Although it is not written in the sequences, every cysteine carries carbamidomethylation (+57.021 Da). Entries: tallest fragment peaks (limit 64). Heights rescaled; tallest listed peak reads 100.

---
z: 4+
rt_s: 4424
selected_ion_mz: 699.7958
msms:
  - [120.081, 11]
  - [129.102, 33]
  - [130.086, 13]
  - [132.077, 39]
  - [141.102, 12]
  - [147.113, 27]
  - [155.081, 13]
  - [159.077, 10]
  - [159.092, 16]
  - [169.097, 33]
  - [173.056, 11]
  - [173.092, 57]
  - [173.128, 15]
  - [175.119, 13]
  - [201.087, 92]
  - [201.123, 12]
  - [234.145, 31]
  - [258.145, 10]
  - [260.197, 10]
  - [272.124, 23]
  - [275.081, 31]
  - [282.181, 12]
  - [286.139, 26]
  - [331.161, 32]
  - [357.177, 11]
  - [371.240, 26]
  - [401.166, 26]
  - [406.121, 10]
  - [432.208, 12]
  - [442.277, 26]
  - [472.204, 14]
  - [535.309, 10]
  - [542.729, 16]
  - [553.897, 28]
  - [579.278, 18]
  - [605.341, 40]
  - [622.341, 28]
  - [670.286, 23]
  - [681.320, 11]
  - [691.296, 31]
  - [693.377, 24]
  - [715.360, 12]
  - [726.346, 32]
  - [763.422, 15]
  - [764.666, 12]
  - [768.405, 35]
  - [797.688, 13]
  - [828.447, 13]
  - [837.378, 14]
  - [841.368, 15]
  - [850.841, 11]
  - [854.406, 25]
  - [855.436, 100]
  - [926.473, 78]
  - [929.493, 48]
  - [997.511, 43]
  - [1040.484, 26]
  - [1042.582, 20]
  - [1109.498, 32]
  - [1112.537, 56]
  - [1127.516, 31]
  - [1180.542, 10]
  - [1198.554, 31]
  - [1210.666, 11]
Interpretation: NCMVTTLCCGKNPLGDDEASTTVSK + a calcium ion in place of two protons (+37.947 Da) (site open)
Match probability: 0.40
Annotation: 129.10 y1-H2O | 130.09 y1-NH3 | 147.11 y1 | 234.15 y2 | 275.08 b2 | 406.12 b3 | 535.31 y5 | 622.34 y6 | 670.29 y13-H2O^2 | 693.38 y7 | 764.67 y21^3 | 797.69 y22^3 | 841.37 y23^3

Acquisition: Taxonomy: Bos taurus. Protein digestion was performed with trypsin. Spectra were acquired by HCD fragmentation; the instrument was Orbitrap Exploris 480.